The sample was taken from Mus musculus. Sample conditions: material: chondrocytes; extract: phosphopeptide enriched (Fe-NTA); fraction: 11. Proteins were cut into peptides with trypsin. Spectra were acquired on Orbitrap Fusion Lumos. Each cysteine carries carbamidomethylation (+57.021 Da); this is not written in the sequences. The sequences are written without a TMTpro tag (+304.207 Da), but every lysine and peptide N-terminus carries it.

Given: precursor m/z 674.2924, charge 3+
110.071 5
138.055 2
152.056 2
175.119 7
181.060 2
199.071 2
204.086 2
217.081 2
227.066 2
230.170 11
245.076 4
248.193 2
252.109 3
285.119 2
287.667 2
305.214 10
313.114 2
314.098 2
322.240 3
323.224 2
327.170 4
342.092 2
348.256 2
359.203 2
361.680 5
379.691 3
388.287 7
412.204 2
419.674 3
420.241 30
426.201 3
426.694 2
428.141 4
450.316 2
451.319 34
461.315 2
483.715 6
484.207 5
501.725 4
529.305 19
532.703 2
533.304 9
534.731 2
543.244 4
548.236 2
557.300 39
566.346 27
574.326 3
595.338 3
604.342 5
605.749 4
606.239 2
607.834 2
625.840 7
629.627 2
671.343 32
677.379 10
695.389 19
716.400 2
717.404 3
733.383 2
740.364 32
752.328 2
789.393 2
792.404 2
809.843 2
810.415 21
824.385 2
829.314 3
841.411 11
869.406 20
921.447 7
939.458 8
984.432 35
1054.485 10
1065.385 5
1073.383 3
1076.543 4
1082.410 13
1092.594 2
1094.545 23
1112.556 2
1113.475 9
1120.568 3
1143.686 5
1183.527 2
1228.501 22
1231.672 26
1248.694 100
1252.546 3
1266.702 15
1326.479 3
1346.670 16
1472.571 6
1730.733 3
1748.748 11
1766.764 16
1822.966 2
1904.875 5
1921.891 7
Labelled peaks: 451.319 (y1), 566.346 (y2), 695.389 (y3), 810.415 (y4), 939.458 (y5), 1054.485 (y6), 1183.527 (y7), 420.241 (b1), 557.300 (b2), 671.343 (b3), 419.674 (b4++), 1082.410 (b6), 1326.479 (b8), 677.379 (y3-H2O), 792.404 (y4-H2O), 921.447 (y5-H2O), 1252.546 (y8-H3PO4), 752.328 (y10-H3PO4++), 327.170 (b3-H2O++), 740.364 (b4-H3PO4), 869.406 (b5-H3PO4), 984.432 (b6-H3PO4), 1065.385 (b6-NH3), 532.703 (b6-H2O++), 1113.475 (b7-H3PO4), 1228.501 (b8-H3PO4), 1472.571 (b10-H3PO4), 529.305 (a2), 217.081 (internal-ED-CO), 227.066 (internal-ED-H2O), 245.076 (internal-ED), 252.109 (internal-HN), 110.071 (H immonium), 305.214 (tag ion)
First choice: DHNS(ph)EDEDEDK
ID confidence: confident, 99%
Other possibilities: none
Chemical formula: C66[13C]14H124N17[15N]4O37P
Monoisotopic mass: 2019.8556 Da
Precursor mass error: -0.1 ppm
Intensity explained: 52%
Backbone bonds with an ion: 10 of 10
Protein: Pre-mRNA-splicing factor SLU7 (Slu7, Q8BHJ9)
Residues: 232-242
Taxon: Mus musculus
Measured neutral mass: 2019.855 Da
Residues the ladder does not order: none